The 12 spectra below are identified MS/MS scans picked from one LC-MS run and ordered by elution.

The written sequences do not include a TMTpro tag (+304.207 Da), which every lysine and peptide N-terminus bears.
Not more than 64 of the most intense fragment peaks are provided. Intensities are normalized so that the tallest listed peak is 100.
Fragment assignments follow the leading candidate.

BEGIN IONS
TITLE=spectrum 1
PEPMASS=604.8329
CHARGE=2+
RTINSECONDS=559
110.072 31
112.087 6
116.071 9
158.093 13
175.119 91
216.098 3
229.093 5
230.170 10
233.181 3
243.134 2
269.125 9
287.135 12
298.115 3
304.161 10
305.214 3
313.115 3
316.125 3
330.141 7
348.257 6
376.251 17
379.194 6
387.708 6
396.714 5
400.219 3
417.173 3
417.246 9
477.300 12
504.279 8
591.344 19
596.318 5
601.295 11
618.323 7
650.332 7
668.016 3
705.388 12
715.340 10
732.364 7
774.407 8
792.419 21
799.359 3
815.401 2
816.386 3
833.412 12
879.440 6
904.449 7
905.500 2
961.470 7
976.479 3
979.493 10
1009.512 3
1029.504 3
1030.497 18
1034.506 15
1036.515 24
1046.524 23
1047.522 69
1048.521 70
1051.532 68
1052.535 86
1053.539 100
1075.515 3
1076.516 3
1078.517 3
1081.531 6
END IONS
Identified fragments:
y1 175.119
y2 304.161
y3 417.246
y4 504.279
y5 618.323
y6 732.364
y7 833.412
b1 376.251
b2 477.300
b3 591.344
b4 705.388
b5 792.419
b6 905.500
y1-17 158.093
y2-17 287.135
y3-17 400.219
y5-17 601.295
y6-17 715.340
y7-18 815.401
y7-17 816.386
b5-18 774.407
a1 348.257
prec-17^2 596.318
internal NNS-18 298.115
internal NNS 316.125
internal TNN 330.141
internal TNNS 417.173
Imm-R-17 112.087
cleaved tag 305.214
Likeliest peptide: ATNNSLER
Match confidence: 0.99
Monoisotopic mass: 1207.6482 Da; Intensity explained: 34%; Measured neutral mass: 1207.651 Da

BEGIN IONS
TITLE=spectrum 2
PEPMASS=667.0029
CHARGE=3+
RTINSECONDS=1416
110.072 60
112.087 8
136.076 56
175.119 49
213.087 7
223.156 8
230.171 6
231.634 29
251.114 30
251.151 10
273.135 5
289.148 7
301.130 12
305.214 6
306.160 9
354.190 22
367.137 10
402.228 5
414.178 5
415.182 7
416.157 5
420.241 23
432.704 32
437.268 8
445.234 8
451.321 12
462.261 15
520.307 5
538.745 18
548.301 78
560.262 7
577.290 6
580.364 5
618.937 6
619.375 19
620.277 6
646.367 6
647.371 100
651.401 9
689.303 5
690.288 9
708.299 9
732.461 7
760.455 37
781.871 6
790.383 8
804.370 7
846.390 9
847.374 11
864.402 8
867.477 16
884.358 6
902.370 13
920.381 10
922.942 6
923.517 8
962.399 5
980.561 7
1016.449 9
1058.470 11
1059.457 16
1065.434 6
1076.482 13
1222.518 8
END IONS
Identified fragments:
y1 175.119
y3 462.261
y3^2 231.634
y4 577.290
y4^2 289.148
y7 864.402
y7^2 432.704
y9 1076.482
y9^2 538.745
y10^2 620.277
y13^2 790.383
b1 420.241
b2 548.301
b3 647.371
b4 760.455
b5 923.517
y3-17 445.234
y4-17 560.262
y5-17 689.303
y7-18 846.390
y7-17 847.374
y8-17 962.399
y9-18 1058.470
y9-17 1059.457
y10-17 1222.518
y13-17^2 781.871
a2 520.307
a3 619.375
a4 732.461
internal PD 213.087
Imm-R-17 112.087
Imm-Y 136.076
cleaved tag 305.214
Likeliest peptide: DQVIYPDSAEDMRR
Match confidence: 0.99
Monoisotopic mass: 1997.9801 Da; Intensity explained: 65%; Measured neutral mass: 1997.987 Da

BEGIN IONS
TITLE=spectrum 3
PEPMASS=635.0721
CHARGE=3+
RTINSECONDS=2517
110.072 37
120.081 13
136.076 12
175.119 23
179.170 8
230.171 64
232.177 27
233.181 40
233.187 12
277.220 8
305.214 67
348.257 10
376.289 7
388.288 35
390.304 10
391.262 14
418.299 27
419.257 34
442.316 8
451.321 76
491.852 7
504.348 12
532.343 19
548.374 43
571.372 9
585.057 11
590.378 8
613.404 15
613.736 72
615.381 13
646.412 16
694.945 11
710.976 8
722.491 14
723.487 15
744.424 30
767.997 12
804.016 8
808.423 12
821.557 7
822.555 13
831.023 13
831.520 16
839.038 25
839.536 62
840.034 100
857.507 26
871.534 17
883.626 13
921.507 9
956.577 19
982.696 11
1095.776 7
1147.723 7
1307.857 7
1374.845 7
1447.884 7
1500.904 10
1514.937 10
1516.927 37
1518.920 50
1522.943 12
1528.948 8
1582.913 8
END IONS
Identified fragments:
y1 451.321
y2 883.626
y2^2 442.316
y3 982.696
y3^2 491.852
y4 1095.776
b1 419.257
b2 532.343
b4 808.423
b5 921.507
y6-64 1307.857
b3-64 615.381
b4-64 744.424
b5-64 857.507
b6-64 956.577
a1 391.262
a2 504.348
prec-64^3 613.736
cleaved tag 305.214
Likeliest peptide: NLM(ox)EIVKK
Match confidence: 0.99
Monoisotopic mass: 1902.1794 Da; Intensity explained: 33%; Measured neutral mass: 1902.194 Da

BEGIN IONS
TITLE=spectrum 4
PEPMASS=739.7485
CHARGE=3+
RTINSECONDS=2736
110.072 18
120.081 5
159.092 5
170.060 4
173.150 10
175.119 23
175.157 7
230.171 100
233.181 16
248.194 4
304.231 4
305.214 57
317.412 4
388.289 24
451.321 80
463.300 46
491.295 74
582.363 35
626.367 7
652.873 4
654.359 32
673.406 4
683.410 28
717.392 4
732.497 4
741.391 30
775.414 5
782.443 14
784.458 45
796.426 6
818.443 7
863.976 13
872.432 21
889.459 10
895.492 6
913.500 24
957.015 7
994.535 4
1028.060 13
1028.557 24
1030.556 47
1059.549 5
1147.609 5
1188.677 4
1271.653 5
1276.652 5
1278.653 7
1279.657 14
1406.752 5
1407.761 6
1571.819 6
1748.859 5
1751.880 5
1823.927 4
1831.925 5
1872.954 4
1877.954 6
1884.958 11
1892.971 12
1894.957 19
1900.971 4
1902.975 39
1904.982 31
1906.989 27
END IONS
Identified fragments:
y1 451.321
y2 582.363
y3 683.410
y4 784.458
y5 913.500
y6^2 673.406
y8^2 782.443
y9^2 863.976
b1 491.295
b2 654.359
b3 741.391
b4 872.432
b5^2 652.873
b6^2 717.392
b8^2 818.443
y5-18 895.492
a1 463.300
a2 626.367
Imm-W 159.092
cleaved tag 305.214
Likeliest peptide: WYSMKETTMK
Match confidence: 0.99
Monoisotopic mass: 2216.2155 Da; Intensity explained: 48%; Measured neutral mass: 2216.224 Da

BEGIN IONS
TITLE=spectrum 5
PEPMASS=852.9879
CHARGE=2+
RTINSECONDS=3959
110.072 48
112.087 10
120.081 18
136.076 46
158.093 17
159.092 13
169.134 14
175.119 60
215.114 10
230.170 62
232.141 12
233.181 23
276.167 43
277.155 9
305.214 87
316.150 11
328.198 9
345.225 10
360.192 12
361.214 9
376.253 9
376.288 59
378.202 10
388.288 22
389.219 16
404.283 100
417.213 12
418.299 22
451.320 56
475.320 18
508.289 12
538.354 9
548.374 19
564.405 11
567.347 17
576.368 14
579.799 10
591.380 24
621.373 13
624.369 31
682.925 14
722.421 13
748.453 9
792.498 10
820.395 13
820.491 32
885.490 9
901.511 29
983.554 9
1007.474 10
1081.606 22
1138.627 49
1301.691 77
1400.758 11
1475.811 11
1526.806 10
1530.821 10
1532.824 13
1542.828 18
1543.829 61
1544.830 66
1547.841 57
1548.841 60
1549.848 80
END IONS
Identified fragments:
y1 175.119
y2 232.141
y3 345.225
y4 508.289
y5 621.373
y6 722.421
y7 885.490
y9 1081.606
y10 1138.627
y11 1301.691
b1 404.283
b2 567.347
b3 624.369
b5 820.491
b6 983.554
y1-17 158.093
y2-17 215.114
y3-17 328.198
a1 376.288
a5 792.498
internal PVY 360.192
internal YTL 378.202
internal YGPV 417.213
Imm-R-17 112.087
Imm-Y 136.076
cleaved tag 305.214
Likeliest peptide: VYGPVYTLYLGR
Match confidence: 0.99
Monoisotopic mass: 1703.9571 Da; Intensity explained: 44%; Measured neutral mass: 1703.961 Da

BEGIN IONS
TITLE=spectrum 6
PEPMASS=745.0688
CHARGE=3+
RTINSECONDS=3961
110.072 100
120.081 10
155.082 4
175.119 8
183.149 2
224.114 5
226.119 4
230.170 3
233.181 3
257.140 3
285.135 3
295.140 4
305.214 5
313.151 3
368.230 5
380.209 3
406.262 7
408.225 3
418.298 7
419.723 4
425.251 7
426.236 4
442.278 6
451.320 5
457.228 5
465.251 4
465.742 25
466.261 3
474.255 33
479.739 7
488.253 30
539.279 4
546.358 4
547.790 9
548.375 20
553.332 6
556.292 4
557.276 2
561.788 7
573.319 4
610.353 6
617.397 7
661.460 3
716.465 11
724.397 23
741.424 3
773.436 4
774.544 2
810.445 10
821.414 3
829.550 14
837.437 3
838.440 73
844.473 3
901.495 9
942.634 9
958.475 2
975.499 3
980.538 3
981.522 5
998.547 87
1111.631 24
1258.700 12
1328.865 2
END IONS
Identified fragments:
y1 175.119
y4 442.278
y5 573.319
y7 773.436
y8 844.473
y9 901.495
y10 998.547
y11 1111.631
y12 1258.700
b1 406.262
b2 553.332
b3 610.353
b4 724.397
b5 838.440
b6 975.499
b6^2 488.253
b7^2 561.788
y3-17 368.230
y4-17 425.251
y5-17 556.292
y10-18 980.538
y10-17 981.522
b5-17 821.414
b6-17 958.475
b6-17^2 479.739
a5 810.445
internal PG 155.082
internal PGA 226.119
internal HF-28 257.140
internal HF 285.135
internal PGAS 313.151
internal PGASL 426.236
internal PGASLM 557.276
Imm-H 110.072
Imm-F 120.081
cleaved tag 305.214
Likeliest peptide: TFGNNHFLPGASLMGPLR
Match confidence: 0.99
Monoisotopic mass: 2232.1798 Da; Intensity explained: 71%; Measured neutral mass: 2232.185 Da

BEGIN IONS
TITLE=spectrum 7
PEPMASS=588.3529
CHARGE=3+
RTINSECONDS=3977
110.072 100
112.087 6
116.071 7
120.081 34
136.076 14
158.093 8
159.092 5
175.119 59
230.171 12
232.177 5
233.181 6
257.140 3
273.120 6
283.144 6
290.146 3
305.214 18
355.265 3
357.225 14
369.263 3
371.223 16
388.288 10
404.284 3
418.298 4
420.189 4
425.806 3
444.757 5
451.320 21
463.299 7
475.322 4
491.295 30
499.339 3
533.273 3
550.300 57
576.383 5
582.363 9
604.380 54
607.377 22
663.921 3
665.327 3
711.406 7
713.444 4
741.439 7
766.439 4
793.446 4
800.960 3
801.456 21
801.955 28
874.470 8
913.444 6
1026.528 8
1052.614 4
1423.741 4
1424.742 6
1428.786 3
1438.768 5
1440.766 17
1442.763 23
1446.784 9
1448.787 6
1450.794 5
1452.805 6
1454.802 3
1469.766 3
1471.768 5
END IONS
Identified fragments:
y1 175.119
y2 290.146
y4 550.300
y5 665.327
y7 913.444
y8 1026.528
b1^2 369.263
b2^2 425.806
b3^2 499.339
b5^2 607.377
b6^2 663.921
y1-17 158.093
y2-17 273.120
y3-17 420.189
y4-17 533.273
Imm-R-17 112.087
Imm-F 120.081
cleaved tag 305.214
Likeliest peptide: KLFTDLFDR
Match confidence: 0.99
Monoisotopic mass: 1762.0275 Da; Intensity explained: 32%; Measured neutral mass: 1762.037 Da

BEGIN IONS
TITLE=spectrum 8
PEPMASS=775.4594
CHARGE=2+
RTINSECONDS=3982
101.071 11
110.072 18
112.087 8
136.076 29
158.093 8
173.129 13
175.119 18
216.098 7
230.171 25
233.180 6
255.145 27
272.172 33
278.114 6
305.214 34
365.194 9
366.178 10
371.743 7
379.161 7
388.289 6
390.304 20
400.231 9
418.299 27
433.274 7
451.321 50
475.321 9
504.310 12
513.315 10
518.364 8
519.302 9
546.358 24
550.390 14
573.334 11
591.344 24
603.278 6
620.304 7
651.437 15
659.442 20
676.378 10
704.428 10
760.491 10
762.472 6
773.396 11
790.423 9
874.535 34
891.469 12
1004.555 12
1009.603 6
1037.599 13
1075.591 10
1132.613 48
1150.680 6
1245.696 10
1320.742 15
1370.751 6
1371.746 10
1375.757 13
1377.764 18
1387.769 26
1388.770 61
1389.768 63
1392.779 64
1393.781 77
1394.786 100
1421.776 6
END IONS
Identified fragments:
y1 175.119
y2 272.172
y3 400.231
y4 513.315
y5 676.378
y6 790.423
y7 891.469
y8 1004.555
y9 1075.591
y10 1132.613
b1 418.299
b2 475.321
b3 546.358
b4 659.442
b5 760.491
b6 874.535
b7 1037.599
b8 1150.680
y1-17 158.093
y2-17 255.145
y6-17 773.396
a1 390.304
a3 518.364
a7 1009.603
internal TNY 379.161
Imm-Q 101.071
Imm-R-17 112.087
Imm-Y 136.076
cleaved tag 305.214
Likeliest peptide: LGALTNYLQPR
Match confidence: 0.99
Monoisotopic mass: 1548.8949 Da; Intensity explained: 39%; Measured neutral mass: 1548.904 Da

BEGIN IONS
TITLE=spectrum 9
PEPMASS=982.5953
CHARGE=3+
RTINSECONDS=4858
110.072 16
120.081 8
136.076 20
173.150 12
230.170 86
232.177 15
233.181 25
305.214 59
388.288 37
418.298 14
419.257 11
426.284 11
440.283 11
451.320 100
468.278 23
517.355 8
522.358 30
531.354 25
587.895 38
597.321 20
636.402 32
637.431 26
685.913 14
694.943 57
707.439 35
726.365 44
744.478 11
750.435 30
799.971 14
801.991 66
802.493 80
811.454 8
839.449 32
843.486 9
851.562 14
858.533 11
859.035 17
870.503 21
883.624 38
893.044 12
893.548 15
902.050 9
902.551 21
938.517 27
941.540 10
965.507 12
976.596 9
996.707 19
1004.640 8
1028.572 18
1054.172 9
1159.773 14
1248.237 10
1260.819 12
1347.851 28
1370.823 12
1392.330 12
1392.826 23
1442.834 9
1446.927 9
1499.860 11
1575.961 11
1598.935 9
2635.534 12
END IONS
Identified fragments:
y1 451.320
y2 883.624
y3 996.707
y4 1159.773
y5 1260.819
y6 1347.851
y7 1446.927
y8 1575.961
y9^2 1004.640
y10^2 1054.172
b1 468.278
b2 597.321
b3 726.365
b4 839.449
b5 938.517
b6 1370.823
b6^2 685.913
b7 1499.860
b7^2 750.435
b8 1598.935
b8^2 799.971
b9^2 843.486
b13^2 1248.237
a1 440.283
a4 811.454
prec-18^3 976.596
Imm-Y 136.076
cleaved tag 305.214
Likeliest peptide: YEEIVKEVSTYIKK
Match confidence: 0.99
Monoisotopic mass: 2944.7631 Da; Intensity explained: 42%; Measured neutral mass: 2944.764 Da

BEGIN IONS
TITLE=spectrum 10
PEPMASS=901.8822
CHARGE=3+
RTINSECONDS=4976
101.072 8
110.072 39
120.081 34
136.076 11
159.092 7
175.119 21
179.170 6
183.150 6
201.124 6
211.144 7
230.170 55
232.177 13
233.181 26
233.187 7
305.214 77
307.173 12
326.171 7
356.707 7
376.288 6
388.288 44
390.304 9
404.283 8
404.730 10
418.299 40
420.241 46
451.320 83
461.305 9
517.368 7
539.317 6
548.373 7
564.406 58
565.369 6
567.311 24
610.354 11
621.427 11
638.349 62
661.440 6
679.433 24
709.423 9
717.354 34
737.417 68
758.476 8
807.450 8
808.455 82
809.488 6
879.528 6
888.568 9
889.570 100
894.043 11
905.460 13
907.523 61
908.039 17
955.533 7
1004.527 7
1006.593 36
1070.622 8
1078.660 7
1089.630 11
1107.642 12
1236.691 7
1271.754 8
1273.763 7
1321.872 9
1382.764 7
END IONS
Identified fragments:
y1 451.320
y2 564.406
y3 679.433
y5 889.570
y6 1321.872
y6^2 661.440
b1 420.241
b2 567.311
b3 638.349
b4 737.417
b5 808.455
b6 907.523
b7 1006.593
b8 1107.642
b10 1382.764
b11^2 908.039
b14^2 1070.622
b8-18 1089.630
b9-18 1236.691
a2 539.317
a3 610.354
a4 709.423
a6 879.528
internal PI-28 183.150
internal VT 201.124
internal PI 211.144
internal PID 326.171
internal KPID 758.476
internal TFQK 809.488
Imm-Q 101.072
Imm-F 120.081
cleaved tag 305.214
Likeliest peptide: DFAVAVVTFQKPIDIK
Match confidence: 0.99
Monoisotopic mass: 2702.6193 Da; Intensity explained: 66%; Measured neutral mass: 2702.625 Da

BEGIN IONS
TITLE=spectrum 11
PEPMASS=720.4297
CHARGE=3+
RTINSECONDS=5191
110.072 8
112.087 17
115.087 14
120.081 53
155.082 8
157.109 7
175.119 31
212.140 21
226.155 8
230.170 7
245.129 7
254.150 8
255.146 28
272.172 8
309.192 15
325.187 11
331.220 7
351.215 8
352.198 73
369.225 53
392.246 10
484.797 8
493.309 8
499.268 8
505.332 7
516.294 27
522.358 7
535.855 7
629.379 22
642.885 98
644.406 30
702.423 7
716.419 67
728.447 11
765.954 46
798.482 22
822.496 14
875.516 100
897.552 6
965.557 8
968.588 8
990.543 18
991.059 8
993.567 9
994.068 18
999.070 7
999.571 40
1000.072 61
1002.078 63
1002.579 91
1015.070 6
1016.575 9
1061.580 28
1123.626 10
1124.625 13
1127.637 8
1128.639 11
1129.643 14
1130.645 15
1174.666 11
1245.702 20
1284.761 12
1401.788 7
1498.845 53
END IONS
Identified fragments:
y1 175.119
y2 272.172
y3 369.225
y4 516.294
y5 629.379
y6 728.447
y7 875.516
y8 990.543
y9 1061.580
y10 1174.666
y11 1245.702
y13 1401.788
y14 1498.845
b1 392.246
b2 505.332
b3^2 331.220
b7^2 493.309
b10 1284.761
b10^2 642.885
b11^2 716.419
b12^2 765.954
b13^2 822.496
y1-18 157.109
y2-17 255.146
y3-18 351.215
y3-17 352.198
y4-17 499.268
b3-17 644.406
b5-17 798.482
b6-17 897.552
b7-17 968.588
b7-17^2 484.797
internal PG 155.082
internal FP 245.129
internal PGV 254.150
internal PGVA 325.187
Imm-R-17 112.087
Imm-F 120.081
Likeliest peptide: SLRPGVAIADFVIFPPR
Match confidence: 0.99
Monoisotopic mass: 2158.2587 Da; Intensity explained: 66%; Measured neutral mass: 2158.267 Da

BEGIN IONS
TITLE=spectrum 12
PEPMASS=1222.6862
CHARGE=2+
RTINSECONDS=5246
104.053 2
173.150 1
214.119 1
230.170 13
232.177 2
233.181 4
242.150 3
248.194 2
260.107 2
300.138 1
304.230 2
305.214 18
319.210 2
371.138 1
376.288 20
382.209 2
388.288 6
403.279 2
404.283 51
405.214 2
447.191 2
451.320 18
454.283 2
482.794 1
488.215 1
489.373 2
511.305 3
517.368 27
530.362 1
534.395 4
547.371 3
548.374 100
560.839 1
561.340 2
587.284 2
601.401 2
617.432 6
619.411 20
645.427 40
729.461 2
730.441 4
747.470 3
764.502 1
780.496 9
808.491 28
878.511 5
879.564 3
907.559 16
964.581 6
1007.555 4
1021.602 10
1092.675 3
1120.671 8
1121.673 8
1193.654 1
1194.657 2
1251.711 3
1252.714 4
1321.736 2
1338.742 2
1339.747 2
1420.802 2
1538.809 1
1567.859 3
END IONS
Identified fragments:
y1 451.320
y2 548.374
y3 619.411
y4 747.470
y5 878.511
y6 1007.555
y8 1193.654
b1 404.283
b2 517.368
b3 645.427
b4 808.491
b5 907.559
b6 964.581
b7 1021.602
b8 1120.671
b9 1251.711
b10 1338.742
y2-18 530.362
y3-18 601.401
y4-18 729.461
y4-17 730.441
a1 376.288
a2 489.373
a3 617.432
a4 780.496
a5 879.564
a8 1092.675
internal VGG 214.119
internal LQ 242.150
internal MQ 260.107
internal LQY 405.214
internal MSVE 447.191
internal VEMQ 488.215
Imm-M 104.053
cleaved tag 305.214
b8 iso1 1121.673
y8 iso1 1194.657
b9 iso1 1252.714
b10 iso1 1339.747
Likeliest peptide: VLQYVGGVMSVEMQAPK
Match confidence: 0.99
Monoisotopic mass: 2443.3464 Da; Intensity explained: 87%; Measured neutral mass: 2443.358 Da

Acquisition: Species of origin: Mus musculus. Experimental condition: run type: fraction series; material: liver; fraction: 15. Protein cleavage by trypsin. For these measurements the instrument was Orbitrap Exploris 480 and fragmentation was done by HCD.